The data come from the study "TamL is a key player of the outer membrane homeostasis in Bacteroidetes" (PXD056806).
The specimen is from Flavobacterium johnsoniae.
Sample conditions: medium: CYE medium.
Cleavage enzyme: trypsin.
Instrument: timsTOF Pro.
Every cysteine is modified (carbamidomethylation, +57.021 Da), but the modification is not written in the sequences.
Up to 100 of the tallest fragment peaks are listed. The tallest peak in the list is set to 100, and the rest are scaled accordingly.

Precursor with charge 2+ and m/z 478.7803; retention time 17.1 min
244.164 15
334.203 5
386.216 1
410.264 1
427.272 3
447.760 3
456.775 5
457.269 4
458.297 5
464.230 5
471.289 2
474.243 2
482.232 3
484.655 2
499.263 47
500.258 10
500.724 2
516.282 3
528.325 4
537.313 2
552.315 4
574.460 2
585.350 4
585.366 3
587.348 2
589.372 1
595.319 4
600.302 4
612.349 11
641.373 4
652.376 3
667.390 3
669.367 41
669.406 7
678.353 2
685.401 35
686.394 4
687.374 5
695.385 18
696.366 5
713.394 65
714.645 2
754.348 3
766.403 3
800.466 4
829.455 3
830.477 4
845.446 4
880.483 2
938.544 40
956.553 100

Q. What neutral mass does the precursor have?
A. The m/z less the proton mass (1.00728), all multiplied by 2, is 955.546 Da.

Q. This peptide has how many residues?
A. It has 9 residues.

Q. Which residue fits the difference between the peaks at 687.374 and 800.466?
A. The residue matching the gap of 113.092 is leucine or isoleucine (L/I), residue mass 113.084.

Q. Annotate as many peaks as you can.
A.
  244.164 y2 +PK
  458.297 y4 +LT
  687.374 y7 +GGD
  800.466 y8 +L
  499.263 b5
  612.349 b6 +L
  713.394 b7 +T
  669.367 y7-H2O
  482.232 b5-NH3
  595.319 b6-NH3
  695.385 b7-H2O
  696.366 b7-NH3
  685.401 a7
  956.553 p

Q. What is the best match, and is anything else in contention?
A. RLGGDLTPK (confidence 99%)

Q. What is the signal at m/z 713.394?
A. m/z 713.394 is assigned as b7, that is, the first 7 residues (RLGGDLT), charge 1+.